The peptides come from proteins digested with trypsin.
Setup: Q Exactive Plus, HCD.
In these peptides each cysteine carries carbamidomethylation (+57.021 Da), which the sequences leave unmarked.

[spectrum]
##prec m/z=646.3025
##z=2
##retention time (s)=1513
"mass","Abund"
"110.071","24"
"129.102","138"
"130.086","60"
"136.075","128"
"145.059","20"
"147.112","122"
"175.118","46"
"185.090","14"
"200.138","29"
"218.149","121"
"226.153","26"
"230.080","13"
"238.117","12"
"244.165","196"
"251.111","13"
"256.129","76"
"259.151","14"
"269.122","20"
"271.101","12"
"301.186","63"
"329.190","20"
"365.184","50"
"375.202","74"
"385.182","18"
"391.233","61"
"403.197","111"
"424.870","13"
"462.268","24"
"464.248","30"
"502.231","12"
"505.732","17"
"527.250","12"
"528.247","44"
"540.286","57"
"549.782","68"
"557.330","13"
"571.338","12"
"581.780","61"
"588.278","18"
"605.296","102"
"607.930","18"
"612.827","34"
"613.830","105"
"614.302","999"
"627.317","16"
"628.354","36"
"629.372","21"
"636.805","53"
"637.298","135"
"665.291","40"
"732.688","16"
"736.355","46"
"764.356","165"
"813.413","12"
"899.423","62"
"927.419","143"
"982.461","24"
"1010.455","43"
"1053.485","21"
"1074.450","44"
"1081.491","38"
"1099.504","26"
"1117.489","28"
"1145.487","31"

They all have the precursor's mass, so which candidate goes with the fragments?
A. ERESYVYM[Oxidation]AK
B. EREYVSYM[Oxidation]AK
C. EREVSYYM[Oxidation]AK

Candidate A.

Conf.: firm
Matched peaks: 614.302 (parent-CH4SO^2+); 764.356 (b6); 927.419 (b7); 129.102 (y1-H2O); 637.298 (parent-H2O^2+); 136.075 (imm Y); 147.112 (y1); 218.149 (y2); 549.782 (y9-CH4SO^2+); 301.186 (y3-CH4SO); 899.423 (a7); 581.780 (y9^2+); 130.086 (y1-NH3); 365.184 (y3); 736.355 (a6); 1074.450 (b8); 528.247 (y4); 1010.455 (b8-CH4SO); 665.291 (b5); 1081.491 (b9-CH4SO); 1145.487 (b9); 464.248 (y4-CH4SO); 200.138 (y2-H2O); 1117.489 (a9); 269.122 (b2-NH3); 627.317 (y5); 813.413 (y7-CH4SO)